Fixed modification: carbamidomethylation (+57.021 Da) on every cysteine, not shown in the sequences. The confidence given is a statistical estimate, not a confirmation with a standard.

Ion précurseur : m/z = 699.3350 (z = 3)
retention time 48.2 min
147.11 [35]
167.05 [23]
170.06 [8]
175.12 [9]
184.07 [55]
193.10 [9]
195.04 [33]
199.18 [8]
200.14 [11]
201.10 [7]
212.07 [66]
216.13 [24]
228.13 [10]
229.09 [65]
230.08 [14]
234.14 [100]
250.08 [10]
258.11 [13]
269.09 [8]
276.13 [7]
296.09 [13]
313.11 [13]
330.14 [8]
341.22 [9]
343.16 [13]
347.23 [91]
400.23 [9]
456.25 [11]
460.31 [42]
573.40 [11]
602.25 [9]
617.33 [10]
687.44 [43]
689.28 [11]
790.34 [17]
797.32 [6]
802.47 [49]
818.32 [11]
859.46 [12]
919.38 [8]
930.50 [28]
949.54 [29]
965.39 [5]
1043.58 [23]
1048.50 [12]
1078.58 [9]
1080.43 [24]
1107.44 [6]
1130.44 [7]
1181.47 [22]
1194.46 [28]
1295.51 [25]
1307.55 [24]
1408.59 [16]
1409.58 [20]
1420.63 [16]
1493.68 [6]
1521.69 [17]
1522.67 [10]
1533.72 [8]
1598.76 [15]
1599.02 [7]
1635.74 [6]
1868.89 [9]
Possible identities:
1. NNTSSQRDDEFDNLILSK	0.99
Mass error: +0.7 ppm | Intensity explained: 53% | Bond coverage: 11 of 17 | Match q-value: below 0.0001 | Protein: Dihydrolipoamide acetyltransferase component of pyruvate dehydrogenase complex (A0A3Q0KH03) | Observed mass: 2094.983 Da | Order not shown by the fragments: S4-D9
Peak identities: y1 at 147.11 | internal NL-CO at 200.14 | a2 at 201.10 | b2-NH3 at 212.07 | y2-H2O at 216.13 | internal NL at 228.13 | b2 at 229.09 | internal DN at 230.08 | y2 at 234.14 | b3-NH3 at 313.11 | b3 at 330.14 | internal NLI at 341.22 | internal DNL at 343.16 | y3 at 347.23 | internal DNLI at 456.25 | y4 at 460.31 | y5 at 573.40 | y6 at 687.44 | y7 at 802.47 | y8 at 949.54 | precursor++ at 1048.50 | y9 at 1078.58 | b10-NH3 at 1130.44

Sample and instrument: The sample analysed here came from Schistosoma mansoni. Sample details: material: esophageal fragment; time: adult, 45 days after mouse infection. Proteolysis: trypsin.